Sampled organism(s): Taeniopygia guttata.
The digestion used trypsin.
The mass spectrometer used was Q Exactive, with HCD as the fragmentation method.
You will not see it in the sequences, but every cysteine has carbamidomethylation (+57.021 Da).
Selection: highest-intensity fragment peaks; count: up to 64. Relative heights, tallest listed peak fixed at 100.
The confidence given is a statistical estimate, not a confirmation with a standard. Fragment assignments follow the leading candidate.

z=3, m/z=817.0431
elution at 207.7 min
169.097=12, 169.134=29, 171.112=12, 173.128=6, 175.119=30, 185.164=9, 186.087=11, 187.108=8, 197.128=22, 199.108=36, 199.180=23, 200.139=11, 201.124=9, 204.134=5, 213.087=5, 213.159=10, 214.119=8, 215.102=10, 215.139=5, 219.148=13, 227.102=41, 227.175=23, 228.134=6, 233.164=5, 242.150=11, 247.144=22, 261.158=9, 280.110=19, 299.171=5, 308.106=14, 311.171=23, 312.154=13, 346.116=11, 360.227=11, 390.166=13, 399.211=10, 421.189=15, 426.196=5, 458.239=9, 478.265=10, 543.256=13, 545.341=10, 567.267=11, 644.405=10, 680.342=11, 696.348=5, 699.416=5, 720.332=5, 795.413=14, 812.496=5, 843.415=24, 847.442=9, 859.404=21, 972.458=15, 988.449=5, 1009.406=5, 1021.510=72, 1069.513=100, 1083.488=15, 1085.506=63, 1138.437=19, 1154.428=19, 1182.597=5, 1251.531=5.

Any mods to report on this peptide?
Modified: yes (oxidation on M18).

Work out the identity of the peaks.
175.12 → y1
219.15 → a2
247.14 → b2
360.23 → b3
390.17 → internal PEY
543.26 → y8++
696.35 → y5
720.33 → b6
795.41 → y6-CH4SO
859.40 → y6
988.45 → y7
1009.41 → b8
1021.51 → y8-CH4SO
1085.51 → y8
1138.44 → b9
1251.53 → b10

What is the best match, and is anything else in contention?
VFIMDNCEELIPEYLNFM(ox)R, probability 95%

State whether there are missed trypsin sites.
Missed cleavages: none.

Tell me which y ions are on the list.
y1, y5, y6, y7 and y8.